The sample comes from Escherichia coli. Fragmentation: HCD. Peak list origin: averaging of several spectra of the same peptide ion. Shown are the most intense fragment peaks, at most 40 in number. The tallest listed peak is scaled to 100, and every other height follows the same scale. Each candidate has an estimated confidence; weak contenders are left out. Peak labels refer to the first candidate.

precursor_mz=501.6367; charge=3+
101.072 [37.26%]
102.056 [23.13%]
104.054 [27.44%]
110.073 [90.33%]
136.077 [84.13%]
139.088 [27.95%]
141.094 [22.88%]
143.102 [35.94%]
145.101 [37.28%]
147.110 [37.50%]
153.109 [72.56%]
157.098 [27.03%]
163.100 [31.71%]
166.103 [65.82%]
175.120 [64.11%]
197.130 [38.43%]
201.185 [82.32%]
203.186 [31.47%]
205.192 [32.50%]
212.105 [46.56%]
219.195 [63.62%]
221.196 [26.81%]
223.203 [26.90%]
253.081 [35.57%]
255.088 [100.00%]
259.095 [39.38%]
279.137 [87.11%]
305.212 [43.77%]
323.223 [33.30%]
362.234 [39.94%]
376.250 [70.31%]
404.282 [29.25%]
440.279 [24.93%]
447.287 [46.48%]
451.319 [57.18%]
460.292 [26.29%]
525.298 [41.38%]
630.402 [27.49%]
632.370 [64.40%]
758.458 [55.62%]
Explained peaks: 175.120 y1 | 460.292 y4 | 630.402 y6 | 758.458 y8 | 376.250 b1 | 447.287 b2 | 632.370 b4 | 101.072 Imm-Q | 305.212 intact tag
Possible sequences:
1) [iTRAQ8plex]-AAQGIGAGLLTAR	0.99
Calculated mass: 1501.8883 Da; Species: Escherichia coli